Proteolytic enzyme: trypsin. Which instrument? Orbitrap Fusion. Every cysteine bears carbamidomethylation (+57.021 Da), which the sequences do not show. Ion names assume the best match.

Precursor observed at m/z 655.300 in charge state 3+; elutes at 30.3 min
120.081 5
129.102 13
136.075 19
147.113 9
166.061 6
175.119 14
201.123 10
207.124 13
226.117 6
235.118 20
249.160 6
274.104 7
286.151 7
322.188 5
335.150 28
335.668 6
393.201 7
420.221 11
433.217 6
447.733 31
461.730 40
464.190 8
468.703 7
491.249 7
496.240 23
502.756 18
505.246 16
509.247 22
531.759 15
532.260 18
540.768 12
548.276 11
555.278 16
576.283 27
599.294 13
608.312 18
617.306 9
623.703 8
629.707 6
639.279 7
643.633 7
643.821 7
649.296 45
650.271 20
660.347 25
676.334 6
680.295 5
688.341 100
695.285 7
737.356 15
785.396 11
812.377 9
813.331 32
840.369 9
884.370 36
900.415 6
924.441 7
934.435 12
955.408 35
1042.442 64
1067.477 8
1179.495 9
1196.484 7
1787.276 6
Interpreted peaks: y1 +R at 175.12, y2 +C at 335.15, y3 +E at 464.19, y4 +W at 650.27, y5 +Y at 813.33, y6 +A at 884.37, y7 +A at 955.41, y8 +S at 1042.44, y9 +H at 1179.50, b2 +ER at 286.15, b3 +F at 433.22, b5 +PS at 617.31, b6 +A at 688.34, b7 +P at 785.40, b7^2 at 393.20, b8^2 +H at 461.73, b9^2 +S at 505.25, b10^2 +A at 540.77, b11^2 +A at 576.28, b5-H2O at 599.29, b6-H2O^2 at 335.67, b9-H2O^2 at 496.24, b10-H2O^2 at 531.76, a6 at 660.35, parent-H2O^3 at 649.30, internal-PH-CO at 207.12, internal-PH at 235.12, imm. F at 120.08, imm. Y at 136.08, b10-H2O^2+i at 532.26
Matches: {"ERFPSAPHSAAYWECR": 0.99}
Modified residues: only the fixed ones | Monoisotopic mass: 1962.8795 Da | Intensity explained: 67%